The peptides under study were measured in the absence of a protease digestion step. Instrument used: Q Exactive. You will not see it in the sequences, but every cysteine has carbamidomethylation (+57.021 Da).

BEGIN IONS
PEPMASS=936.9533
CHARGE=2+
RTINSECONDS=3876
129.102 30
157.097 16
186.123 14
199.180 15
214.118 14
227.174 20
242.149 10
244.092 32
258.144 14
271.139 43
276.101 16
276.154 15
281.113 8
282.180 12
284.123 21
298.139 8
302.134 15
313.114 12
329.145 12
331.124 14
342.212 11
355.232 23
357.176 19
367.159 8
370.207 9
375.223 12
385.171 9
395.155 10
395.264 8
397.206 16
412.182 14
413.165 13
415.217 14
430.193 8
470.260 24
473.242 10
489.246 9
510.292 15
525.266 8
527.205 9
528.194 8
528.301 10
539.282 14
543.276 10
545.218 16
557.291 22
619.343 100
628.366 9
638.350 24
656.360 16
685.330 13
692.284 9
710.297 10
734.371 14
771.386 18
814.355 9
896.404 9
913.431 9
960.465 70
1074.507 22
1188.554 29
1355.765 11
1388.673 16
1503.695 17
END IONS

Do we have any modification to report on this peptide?
Negative.

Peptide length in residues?
It has 17 residues.

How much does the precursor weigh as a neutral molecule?
1871.892 Da, where the mass equals 2 times (m/z − 1.00728).

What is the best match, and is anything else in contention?
GVNVDSLNNPEDPFVEK
Probability: 0.99
Other candidates: -

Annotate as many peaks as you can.
y2 (276.154); y3 (375.223); y5 (619.343); y6 (734.371); y8 (960.465); y9 (1074.507); y10 (1188.554); y12 (1388.673); y13 (1503.695); b2 (157.097); b3 (271.139); b4 (370.207); b9 (913.431); y2-H2O (258.144); b9-NH3 (896.404); a2 (129.102); a4 (342.212); int. VDS-H2O (284.123); int. VDS (302.134); int. NVD (329.145); int. VDSL (415.217); int. DSLN (430.193); int. PFVE (473.242)

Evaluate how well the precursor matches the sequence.
The error is +1.0 ppm relative to the theoretical m/z of 936.9523.

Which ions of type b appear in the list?
b2, b3, b4 and b9.

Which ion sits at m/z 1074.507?
m/z 1074.507 corresponds to y9, i.e. the last 9 residues (NPEDPFVEK), charge 1+.

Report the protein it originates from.
Cytochrome P450 3A11 (Cyp3a11, Q64459), residues 190 to 206 (not unique: other genes encoding it, 1).